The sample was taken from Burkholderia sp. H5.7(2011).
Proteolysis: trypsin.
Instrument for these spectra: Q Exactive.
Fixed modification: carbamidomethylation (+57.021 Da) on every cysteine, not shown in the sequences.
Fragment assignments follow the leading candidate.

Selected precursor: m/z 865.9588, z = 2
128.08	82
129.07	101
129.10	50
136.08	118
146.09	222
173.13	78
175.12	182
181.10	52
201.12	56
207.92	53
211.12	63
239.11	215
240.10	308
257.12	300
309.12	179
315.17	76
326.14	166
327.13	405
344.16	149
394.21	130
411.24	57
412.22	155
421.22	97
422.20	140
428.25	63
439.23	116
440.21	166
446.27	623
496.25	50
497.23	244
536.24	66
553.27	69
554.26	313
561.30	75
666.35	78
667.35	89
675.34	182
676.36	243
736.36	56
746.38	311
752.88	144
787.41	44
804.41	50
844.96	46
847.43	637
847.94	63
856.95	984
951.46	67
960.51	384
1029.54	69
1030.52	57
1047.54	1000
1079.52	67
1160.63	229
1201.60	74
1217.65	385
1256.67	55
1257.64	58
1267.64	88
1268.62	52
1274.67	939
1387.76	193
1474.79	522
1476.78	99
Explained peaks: y1 = 175.12; y4 = 446.27; y5 = 561.30; y6 = 675.34; y7 = 746.38; y8 = 847.43; y9 = 960.51; y10 = 1047.54; y11 = 1160.63; y12 = 1217.65; y13 = 1274.67; y14 = 1387.76; y15 = 1474.79; b2 = 257.12; b3 = 344.16; y10-H2O = 1029.54; y10-NH3 = 1030.52; y13-H2O = 1256.67; y13-NH3 = 1257.64; b2-H2O = 239.11; b2-NH3 = 240.10; b3-H2O = 326.14; b3-NH3 = 327.13; b4-H2O = 439.23; b4-NH3 = 440.21; b5-H2O = 496.25; b5-NH3 = 497.23; b6-H2O = 553.27; b6-NH3 = 554.26; b7-H2O = 666.35; b7-NH3 = 667.35; b13-H2O = 1267.64; b13-NH3 = 1268.62; prec-H2O++ = 856.95; internal-SL-CO = 173.13; internal-SL = 201.12; internal-SLGG = 315.17
Interpretation: QQSLGGLSLTANDGTLR, probability 0.99
PTMs: none
Chemical formula: C71H123N23O27
Monoisotopic mass: 1729.8959 Da
Bonds covered: 13 of 16
From protein: Tol-Pal system protein TolB (tolB, A0AB74D7F0)
Position in protein: 125-141
Neutral mass: 1729.903 Da